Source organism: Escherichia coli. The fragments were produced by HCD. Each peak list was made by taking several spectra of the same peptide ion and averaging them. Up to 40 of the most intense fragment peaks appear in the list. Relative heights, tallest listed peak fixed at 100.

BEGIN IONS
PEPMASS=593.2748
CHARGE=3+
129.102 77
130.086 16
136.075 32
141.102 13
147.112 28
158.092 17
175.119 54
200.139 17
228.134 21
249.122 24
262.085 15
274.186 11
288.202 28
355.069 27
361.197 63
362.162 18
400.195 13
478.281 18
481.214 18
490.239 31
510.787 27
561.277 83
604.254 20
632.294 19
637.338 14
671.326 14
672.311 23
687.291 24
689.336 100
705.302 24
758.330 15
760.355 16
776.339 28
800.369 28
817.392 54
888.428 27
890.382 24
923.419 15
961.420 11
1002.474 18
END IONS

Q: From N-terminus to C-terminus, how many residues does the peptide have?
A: It has 16 residues.

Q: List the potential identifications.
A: GSKTDDTANAQQAEWR (99%)

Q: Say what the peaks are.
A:
  175.119 y1
  361.197 y2
  490.239 y3
  561.277 y4
  689.336 y5
  817.392 y6
  888.428 y7
  1002.474 y8
  604.254 b6
  705.302 b7
  776.339 b8
  890.382 b9
  961.420 b10
  481.214 b10^2
  158.092 y1-NH3
  671.326 y5-H2O
  672.311 y5-NH3
  800.369 y6-NH3
  400.195 y6-H2O^2
  687.291 b7-H2O
  758.330 b8-H2O

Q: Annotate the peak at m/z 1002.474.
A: m/z 1002.474 corresponds to y8, i.e. the last 8 residues (NAQQAEWR), charge 1+.

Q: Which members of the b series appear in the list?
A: b6, b7, b8, b9 and b10.